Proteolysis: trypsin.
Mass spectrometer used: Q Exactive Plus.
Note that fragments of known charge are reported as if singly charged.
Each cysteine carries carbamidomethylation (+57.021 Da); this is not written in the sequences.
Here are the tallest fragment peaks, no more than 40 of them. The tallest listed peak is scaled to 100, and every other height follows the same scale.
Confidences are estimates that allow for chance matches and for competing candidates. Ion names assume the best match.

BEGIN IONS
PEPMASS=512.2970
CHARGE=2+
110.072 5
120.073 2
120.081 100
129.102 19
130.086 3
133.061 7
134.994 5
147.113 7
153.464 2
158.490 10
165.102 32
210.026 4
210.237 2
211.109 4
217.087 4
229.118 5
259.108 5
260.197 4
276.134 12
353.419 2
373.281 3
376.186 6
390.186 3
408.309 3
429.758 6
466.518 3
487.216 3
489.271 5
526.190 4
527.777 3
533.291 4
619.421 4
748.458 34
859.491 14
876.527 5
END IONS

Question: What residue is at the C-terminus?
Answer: Lysine, written K.

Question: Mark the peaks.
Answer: 120.08 [immonium F], 748.46 [y6], 129.10 [y1-H2O], 859.49 [y7-NH3], 276.13 [b2], 147.11 [y1], 429.76 [y7-H2O²⁺], 376.19 [EVF internal], 489.27 [EVFI internal], 876.53 [y7], 259.11 [b2-NH3], 229.12 [EV internal], 260.20 [y2], 211.11 [EV-H2O internal], 619.42 [y5], 373.28 [y3], 130.09 [y1-NH3], 487.22 [b4-NH3]

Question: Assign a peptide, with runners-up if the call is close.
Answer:
- FQEVFILK	secure, 99%

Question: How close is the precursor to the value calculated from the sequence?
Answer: Taking 512.2973 as the calculated m/z, the error equals -0.6 ppm.

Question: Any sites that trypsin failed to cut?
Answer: Missed sites: 0.